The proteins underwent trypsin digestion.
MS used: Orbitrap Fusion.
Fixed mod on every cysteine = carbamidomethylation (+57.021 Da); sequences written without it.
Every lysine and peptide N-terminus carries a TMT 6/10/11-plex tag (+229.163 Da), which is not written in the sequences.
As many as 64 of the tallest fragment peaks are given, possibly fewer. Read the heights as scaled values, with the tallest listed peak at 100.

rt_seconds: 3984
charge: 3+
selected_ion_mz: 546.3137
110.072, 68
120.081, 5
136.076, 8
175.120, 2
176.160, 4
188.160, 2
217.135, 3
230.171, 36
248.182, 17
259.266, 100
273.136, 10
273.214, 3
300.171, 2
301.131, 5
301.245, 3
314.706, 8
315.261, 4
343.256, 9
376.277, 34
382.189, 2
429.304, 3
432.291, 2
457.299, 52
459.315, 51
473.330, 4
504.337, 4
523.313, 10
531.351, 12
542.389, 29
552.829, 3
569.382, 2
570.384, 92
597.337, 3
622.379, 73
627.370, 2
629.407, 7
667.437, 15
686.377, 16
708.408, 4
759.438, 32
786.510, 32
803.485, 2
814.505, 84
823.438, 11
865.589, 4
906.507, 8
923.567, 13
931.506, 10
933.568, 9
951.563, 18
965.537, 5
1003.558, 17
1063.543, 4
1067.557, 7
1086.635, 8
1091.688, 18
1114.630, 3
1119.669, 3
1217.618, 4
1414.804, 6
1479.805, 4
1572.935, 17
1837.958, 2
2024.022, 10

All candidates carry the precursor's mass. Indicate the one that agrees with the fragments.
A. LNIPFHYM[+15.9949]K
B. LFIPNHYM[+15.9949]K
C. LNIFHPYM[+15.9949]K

Selected: A, LNIPFHYM[+15.9949]K.

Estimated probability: 0.99
Interpreted peaks: Imm-H = 110.072; Imm-F = 120.081; Imm-Y = 136.076; tag ion = 230.171; int. HY-CO = 273.136; int. HY = 301.131; a(1) = 315.261; b(1) = 343.256; y(1) = 376.277; int. PFH = 382.189; a(2) = 429.304; b(2) = 457.299; y(2)-CH4SO = 459.315; y(2) = 523.313; a(3) = 542.389; b(3) = 570.384; y(3)-CH4SO = 622.379; b(4) = 667.437; y(3) = 686.377; y(4)-CH4SO = 759.438; a(5) = 786.510; b(5) = 814.505; y(4) = 823.438; y(5)-CH4SO = 906.507; a(6) = 923.567; b(6) = 951.563; y(6)-CH4SO = 1003.558; y(6) = 1067.557; a(7) = 1086.635; b(7) = 1114.630